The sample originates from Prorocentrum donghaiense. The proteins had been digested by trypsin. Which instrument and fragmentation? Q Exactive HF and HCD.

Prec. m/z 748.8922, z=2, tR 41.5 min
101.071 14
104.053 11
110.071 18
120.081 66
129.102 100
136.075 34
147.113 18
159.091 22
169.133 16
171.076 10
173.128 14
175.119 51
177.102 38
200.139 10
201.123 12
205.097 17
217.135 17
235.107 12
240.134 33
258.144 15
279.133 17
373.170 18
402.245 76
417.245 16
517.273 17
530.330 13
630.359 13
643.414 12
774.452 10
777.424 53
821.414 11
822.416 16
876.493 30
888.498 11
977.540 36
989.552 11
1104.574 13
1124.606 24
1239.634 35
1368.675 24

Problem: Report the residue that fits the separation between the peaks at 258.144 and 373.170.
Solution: Gap of 115.026 observed, consistent with residue mass 115.027 for aspartate (D).

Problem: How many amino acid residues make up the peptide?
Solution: It contains 13 residues.

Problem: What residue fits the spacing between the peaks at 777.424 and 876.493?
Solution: The residue matching the gap of 99.069 is valine (V), residue mass 99.068.

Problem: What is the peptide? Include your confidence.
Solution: KEDFTVFIDGGIR - 0.99

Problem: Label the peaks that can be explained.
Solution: Imm-F = 120.081 | TV-CO internal = 173.128 | y1 = 175.119 | TV internal = 201.123 | b2-H2O = 240.134 | b2 = 258.144 | b3 = 373.170 | y4 = 402.245 | y5 = 517.273 | y6 = 630.359 | y7 = 777.424 | y8 = 876.493 | y9 = 977.540 | y10 = 1124.606 | y11 = 1239.634 | y12 = 1368.675

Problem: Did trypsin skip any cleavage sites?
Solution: Yes, 1; the enzyme did not cut after K1.

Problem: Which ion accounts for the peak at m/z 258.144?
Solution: Peak at m/z 258.144, assigned b2: the first 2 residues (KE), charge 1+.